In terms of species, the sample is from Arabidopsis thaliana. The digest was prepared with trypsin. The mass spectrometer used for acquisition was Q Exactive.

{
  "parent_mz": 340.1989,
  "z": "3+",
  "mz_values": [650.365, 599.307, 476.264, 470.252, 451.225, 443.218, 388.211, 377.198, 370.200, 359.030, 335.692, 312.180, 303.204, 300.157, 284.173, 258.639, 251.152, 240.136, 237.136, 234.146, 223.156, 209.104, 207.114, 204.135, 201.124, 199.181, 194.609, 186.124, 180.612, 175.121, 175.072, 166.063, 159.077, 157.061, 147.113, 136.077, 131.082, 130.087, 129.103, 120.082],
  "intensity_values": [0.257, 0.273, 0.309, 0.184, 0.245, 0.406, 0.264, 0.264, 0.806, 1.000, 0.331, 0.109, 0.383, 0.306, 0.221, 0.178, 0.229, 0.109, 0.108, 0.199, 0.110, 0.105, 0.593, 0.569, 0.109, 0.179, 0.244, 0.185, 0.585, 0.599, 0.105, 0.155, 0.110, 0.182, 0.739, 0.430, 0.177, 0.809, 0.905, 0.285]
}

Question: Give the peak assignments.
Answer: 147.113 -> y1 +K, 204.135 -> y2 +G, 303.204 -> y3 +V, 251.152 -> b2 +HI, 388.211 -> b3 +H, 194.609 -> b3++, 258.639 -> b5++ +AG, 129.103 -> y1-H2O, 130.087 -> y1-NH3, 186.124 -> y2-H2O, 370.200 -> b3-H2O, 599.307 -> b6-H2O, 300.157 -> b6-H2O++, 223.156 -> a2

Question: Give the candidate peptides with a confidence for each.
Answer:
#1 HIHAGTVVGK: confident

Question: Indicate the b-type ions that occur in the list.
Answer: b2, b3 and b5.

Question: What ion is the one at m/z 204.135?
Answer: Peak m/z 204.135 -> y2: the last 2 residues (GK), charge 1+.

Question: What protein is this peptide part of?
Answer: Ribulose bisphosphate carboxylase large chain (rbcL, O03042), residues 325 to 334.

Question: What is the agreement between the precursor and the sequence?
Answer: From the calculated m/z, 340.1979, an error of +2.8 ppm follows.